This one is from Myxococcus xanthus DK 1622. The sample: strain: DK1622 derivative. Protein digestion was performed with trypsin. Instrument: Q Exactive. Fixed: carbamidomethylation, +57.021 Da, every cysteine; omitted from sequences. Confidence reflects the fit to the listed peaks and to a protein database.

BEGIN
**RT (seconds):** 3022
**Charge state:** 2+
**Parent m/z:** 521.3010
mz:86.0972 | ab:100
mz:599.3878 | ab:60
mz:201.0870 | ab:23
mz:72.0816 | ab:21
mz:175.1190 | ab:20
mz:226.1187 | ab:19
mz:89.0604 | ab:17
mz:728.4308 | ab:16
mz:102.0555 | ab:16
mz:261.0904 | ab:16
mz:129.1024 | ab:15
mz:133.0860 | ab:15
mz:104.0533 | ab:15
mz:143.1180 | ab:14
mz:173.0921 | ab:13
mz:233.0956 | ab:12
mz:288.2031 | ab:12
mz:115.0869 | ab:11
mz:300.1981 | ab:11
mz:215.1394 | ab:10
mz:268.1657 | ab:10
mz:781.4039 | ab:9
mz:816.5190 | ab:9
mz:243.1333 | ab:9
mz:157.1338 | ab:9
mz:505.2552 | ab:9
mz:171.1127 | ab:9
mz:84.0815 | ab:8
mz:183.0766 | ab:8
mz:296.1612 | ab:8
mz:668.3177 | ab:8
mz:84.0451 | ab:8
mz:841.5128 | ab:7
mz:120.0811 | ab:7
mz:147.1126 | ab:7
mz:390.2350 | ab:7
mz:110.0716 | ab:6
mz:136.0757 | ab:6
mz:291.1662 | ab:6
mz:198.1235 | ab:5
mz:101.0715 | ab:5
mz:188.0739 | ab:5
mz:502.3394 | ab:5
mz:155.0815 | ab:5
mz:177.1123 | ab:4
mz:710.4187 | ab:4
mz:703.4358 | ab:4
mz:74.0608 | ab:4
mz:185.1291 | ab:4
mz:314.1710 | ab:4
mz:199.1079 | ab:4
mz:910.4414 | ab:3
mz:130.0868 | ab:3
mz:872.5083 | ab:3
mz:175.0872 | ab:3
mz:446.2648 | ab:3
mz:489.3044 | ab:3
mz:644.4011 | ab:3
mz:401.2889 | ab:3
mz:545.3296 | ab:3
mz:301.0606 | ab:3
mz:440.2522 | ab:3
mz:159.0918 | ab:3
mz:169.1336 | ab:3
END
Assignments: y1+ +R = 175.1190, y2+ +L = 288.2031, y3+ +L = 401.2889, y4+ +T = 502.3394, y5+ +P = 599.3878, y5++ = 300.1981, y6+ +E = 728.4308, y7+ +I = 841.5128, b2+ +EA = 201.0870, b3+ +I = 314.1710, y6-H2O+ = 710.4187, b2-H2O+ = 183.0766, b3-H2O+ = 296.1612, a1+ = 102.0555, a2+ = 173.0921, internal AI-CO = 157.1338, internal PT-CO = 171.1127, internal AI = 185.1291, internal PT = 199.1079, internal TL = 215.1394, internal IE = 243.1333, T immonium = 74.0608, E-H2O immonium = 84.0451, L/I immonium = 86.0972
Call: EAIEPTLLR - 0.99
Formula: C46H80N12O15; Calculated monoisotopic mass: 1040.5866 Da; Error: +0.8 ppm; Protein match: Type I restriction enzyme R protein N-terminal domain-containing protein (MXAN_6798, Q1CXF8); Taxon: Myxococcus xanthus; Order taken from the database: E1-A2